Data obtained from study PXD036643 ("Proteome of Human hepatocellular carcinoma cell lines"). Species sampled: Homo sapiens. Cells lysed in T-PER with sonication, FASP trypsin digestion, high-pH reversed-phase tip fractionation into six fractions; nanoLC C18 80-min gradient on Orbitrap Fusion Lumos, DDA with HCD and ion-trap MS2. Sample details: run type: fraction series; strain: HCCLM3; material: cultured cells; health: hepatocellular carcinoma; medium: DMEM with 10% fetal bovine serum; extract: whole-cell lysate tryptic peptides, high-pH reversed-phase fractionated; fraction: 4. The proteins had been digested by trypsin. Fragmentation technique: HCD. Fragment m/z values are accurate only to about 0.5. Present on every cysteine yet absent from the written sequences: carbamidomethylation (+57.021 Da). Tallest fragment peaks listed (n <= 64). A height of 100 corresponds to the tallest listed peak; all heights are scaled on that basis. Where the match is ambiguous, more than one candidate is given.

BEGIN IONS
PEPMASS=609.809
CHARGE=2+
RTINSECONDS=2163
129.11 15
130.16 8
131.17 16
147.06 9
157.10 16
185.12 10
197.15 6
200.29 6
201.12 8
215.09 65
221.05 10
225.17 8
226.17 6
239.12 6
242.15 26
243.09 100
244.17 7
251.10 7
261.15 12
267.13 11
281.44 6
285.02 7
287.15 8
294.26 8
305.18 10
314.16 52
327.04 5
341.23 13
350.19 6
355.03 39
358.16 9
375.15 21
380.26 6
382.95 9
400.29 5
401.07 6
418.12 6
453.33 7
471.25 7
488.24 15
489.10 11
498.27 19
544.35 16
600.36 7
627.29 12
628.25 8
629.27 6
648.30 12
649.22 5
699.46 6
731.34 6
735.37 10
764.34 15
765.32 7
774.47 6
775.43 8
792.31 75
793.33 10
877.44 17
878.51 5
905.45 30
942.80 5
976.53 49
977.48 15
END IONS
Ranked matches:
* LEALGSCLNNK [0.99]
Mods: only the fixed ones; Explained intensity: 59%; Cleavage: one end was not made by the enzyme; Residues the ladder does not order: L1-E2
Explained peaks: y1-H2O (129.11), y1 (147.06), a2 (215.09), b2-H2O (225.17), b2 (243.09), y2 (261.15), b3 (314.16), y3-NH3 (358.16), y3 (375.15), y8++ (453.33), y4-NH3 (471.25), y4 (488.24), y10-H2O++ (544.35), y5 (648.30), y5 M+1 (649.22), b7 (731.34), y6 (735.37), y7-H2O (774.47), y7-NH3 (775.43), y7 (792.31), y7 M+1 (793.33), y8 (905.45), y9 (976.53), y9 M+1 (977.48)